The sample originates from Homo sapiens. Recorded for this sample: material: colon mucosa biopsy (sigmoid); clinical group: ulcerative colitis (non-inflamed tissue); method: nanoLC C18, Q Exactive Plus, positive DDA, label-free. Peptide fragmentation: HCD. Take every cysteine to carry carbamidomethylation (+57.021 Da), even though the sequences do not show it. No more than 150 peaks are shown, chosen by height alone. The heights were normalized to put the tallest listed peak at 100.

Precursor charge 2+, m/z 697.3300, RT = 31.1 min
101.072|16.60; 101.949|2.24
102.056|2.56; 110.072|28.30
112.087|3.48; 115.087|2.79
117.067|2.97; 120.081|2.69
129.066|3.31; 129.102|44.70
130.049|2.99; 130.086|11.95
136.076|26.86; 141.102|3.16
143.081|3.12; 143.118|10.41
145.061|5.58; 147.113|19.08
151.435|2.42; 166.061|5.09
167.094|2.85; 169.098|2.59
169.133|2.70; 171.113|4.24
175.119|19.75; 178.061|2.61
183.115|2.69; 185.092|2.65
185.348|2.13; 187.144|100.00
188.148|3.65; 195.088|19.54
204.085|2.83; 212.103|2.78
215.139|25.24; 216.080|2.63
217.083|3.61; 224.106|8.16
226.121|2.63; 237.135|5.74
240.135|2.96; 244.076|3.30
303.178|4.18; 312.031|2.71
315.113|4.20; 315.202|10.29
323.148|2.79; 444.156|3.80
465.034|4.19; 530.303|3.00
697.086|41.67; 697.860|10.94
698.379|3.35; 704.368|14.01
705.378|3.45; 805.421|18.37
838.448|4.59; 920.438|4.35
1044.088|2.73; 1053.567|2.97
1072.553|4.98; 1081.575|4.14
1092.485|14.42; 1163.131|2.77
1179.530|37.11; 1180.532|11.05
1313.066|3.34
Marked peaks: 175.119 y1 +R; 303.178 y2 +Q; 530.303 y4 +NI; 704.368 y6 +SS; 805.421 y7 +T; 920.438 y8 +D; 1092.485 y10 +GD; 1179.530 y11 +S; 215.139 b2 +TL; 187.144 a2; 117.067 internal SG-CO; 145.061 internal SG; 217.083 internal DT; 101.072 immonium Q; 112.087 immonium R-NH3; 188.148 a2 isotope; 705.378 y6 isotope; 1180.532 y11 isotope
Call: TLSGDDTSSNIQR 99%
PTMs: none | Chemical formula: C54H92N18O25 | Calculated monoisotopic mass: 1392.6481 Da | Precursor error: -1.9 ppm | Matched intensity: 45% | Cleavages seen: 8 of 12 | From protein: Deoxyribose-phosphate aldolase (DERA, Q9Y315) | Protein positions: 58-70 | Observed mass: 1392.645 Da